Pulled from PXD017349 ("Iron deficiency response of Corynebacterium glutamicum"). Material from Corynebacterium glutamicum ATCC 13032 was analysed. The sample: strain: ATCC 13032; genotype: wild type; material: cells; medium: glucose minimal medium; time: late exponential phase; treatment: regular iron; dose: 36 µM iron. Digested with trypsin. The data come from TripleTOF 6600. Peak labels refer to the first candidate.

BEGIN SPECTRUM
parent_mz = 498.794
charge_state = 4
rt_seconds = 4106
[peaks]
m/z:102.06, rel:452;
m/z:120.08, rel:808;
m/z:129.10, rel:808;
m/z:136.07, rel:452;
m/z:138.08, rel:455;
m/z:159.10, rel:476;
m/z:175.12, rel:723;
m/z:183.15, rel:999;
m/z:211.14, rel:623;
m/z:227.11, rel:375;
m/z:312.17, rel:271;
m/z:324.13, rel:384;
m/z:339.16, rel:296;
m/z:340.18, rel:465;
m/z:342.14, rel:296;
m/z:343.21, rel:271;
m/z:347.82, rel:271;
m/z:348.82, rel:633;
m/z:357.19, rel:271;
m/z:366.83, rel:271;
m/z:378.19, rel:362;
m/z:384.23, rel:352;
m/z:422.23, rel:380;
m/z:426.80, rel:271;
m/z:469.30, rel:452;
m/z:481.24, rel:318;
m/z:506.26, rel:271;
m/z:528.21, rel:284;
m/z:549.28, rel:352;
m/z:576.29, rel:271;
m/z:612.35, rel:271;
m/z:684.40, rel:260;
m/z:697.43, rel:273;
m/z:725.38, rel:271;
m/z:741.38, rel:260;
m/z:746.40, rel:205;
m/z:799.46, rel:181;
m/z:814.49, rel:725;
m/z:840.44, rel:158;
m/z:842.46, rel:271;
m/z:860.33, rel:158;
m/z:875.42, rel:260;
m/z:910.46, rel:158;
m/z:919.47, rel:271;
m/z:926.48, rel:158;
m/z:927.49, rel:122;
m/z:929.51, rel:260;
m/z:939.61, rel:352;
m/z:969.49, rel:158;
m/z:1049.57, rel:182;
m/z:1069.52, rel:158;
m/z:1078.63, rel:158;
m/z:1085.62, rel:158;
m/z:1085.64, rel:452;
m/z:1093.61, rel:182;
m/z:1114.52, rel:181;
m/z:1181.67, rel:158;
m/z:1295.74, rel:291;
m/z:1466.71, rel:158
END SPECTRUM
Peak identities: 102.06: immonium E, 175.12: y1, 697.43: b6, 814.49: y7, 929.51: y8, 969.49: y9-NH3, 1085.62: y10, 1181.67: y11-NH3, 1295.74: y12
Shortlist: {"IKQVEVPIVGDAREVLAR": "probable"}
Mods: none
Theoretical neutral mass: 1991.1528 Da
Explained intensity: 16%
Cleavages seen: 5 of 17
Source protein: Acetolactate synthase large subunit (ilvB, P42463)